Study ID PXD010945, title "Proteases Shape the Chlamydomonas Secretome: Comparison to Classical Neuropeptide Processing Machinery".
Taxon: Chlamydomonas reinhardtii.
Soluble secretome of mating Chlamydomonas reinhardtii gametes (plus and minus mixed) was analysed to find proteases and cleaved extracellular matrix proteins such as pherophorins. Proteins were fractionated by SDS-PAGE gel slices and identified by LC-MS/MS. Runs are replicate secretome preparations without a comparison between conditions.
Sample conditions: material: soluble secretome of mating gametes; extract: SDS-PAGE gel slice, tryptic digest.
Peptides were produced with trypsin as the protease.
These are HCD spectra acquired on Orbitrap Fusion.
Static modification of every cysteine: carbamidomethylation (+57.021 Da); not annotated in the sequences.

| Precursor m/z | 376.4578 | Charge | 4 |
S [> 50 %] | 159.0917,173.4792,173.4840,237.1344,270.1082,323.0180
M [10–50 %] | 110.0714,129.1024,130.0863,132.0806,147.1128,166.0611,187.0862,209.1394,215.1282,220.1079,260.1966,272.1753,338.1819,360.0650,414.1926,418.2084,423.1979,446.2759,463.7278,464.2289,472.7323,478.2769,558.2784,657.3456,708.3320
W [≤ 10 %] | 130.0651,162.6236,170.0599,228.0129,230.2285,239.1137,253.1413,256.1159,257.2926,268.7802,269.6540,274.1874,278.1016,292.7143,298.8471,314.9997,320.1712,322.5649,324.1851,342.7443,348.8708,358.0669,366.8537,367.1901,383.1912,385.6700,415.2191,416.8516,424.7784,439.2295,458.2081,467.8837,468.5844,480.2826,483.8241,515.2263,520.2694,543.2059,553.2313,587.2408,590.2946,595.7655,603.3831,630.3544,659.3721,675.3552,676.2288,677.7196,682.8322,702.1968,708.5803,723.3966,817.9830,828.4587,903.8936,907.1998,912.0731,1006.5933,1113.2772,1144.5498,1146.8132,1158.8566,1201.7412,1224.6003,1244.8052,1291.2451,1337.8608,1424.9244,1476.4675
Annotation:
  147.1128 y1
  260.1966 y2
  446.2759 y3
  828.4587 y7
  468.5844 y12^3+
  237.1344 b2
  338.1819 b3
  269.6540 b5^2+
  675.3552 b6
  415.2191 b8^2+
  472.7323 b9^2+
  129.1024 y1-18
  130.0863 y1-17
  215.1282 y3-17^2+
  320.1712 b3-18
  657.3456 b6-18
  463.7278 b9-18^2+
  520.2694 b10-18^2+
  209.1394 a2
  270.1082 int PGD
  383.1912 int PGDL
  439.2295 int HTVT
  110.0714 imm H
  159.0917 imm W
  464.2289 b9-18^2+ iso1
Hits:
1. VHTVTHPGDLWLK [0.99]
Modifications: none
Chemical formula: C70H107N19O18
Precursor mass error: -1.4 ppm
Explained intensity: 39%
Observed mass: 1501.802 Da
Order not shown by the fragments: V4-T5, P7-G8